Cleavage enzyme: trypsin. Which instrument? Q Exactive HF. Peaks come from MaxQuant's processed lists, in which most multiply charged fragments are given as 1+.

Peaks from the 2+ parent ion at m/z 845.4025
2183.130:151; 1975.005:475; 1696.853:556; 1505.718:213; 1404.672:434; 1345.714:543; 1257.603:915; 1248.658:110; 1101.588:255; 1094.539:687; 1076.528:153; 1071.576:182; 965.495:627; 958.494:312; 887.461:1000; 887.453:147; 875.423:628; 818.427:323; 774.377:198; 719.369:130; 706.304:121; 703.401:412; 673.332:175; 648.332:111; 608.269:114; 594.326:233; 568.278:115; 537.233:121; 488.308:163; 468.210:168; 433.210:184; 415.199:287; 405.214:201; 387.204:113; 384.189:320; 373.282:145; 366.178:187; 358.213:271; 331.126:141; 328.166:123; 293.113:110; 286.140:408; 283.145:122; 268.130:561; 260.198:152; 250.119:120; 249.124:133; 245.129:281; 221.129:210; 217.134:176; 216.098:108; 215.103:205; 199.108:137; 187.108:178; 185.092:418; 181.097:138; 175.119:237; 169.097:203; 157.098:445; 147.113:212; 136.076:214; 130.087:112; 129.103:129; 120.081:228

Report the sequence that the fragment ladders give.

A precursor at m/z 845.4025 with charge 2+ means a neutral mass of 1688.790 Da.

Start at 19.018 (water plus a proton) and follow the y series from the C-terminus:
y1 147.113: +128.095 = K
y2 260.198: +113.085 = L/I
y3 373.282: +113.084 = L/I
y4 488.308: +115.026 = D
y6 703.401: +215.093 = a gap, perhaps N + T, or Q + S
y7 818.427: +115.026 = D
y8 965.495: +147.068 = F
y9 1094.539: +129.044 = E
y10 1257.603: +163.064 = Y
y11 1404.672: +147.069 = F
y12 1505.718: +101.046 = T
Spacing between the final y ion and MH+: 184.08 = a gap, perhaps P + S

b series read N-terminus first; origin at a proton (1.007):
b2 185.092: +184.085 = a gap, perhaps P + S
b3 286.140: +101.048 = T
b4 433.210: +147.070 = F

These steps get as far as [gap 184.085]TFYEFD[gap 215.093]DLLK, leaving the gaps open. Mass does not tell L from I, so L stands for either.

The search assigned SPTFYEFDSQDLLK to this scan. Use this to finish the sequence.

The gap of 184.085 is SP, calculated 184.085.
The gap of 215.093 is SQ, calculated 215.091.
The whole peptide comes to 1688.793 Da, against 1688.790 measured.

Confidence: 99%
Ion assignments: {"1257.603": "y10", "1094.539": "y9", "965.495": "y8", "268.130": "b3-H2O", "157.098": "a2", "1404.672": "y11", "185.092": "b2", "703.401": "y6", "286.140": "b3", "818.427": "y7", "415.199": "b4-H2O", "120.081": "imm. F", "136.076": "imm. Y", "1505.718": "y12", "147.113": "y1", "221.129": "internal TF-CO", "405.214": "a4", "433.210": "b4", "488.308": "y4", "1076.528": "y9-H2O", "260.198": "y2", "373.282": "y3", "331.126": "internal DSQ", "181.097": "internal PT-H2O", "199.108": "internal PT", "249.124": "internal TF", "129.103": "y1-H2O", "130.087": "y1-NH3", "293.113": "internal YE", "216.098": "internal SQ"}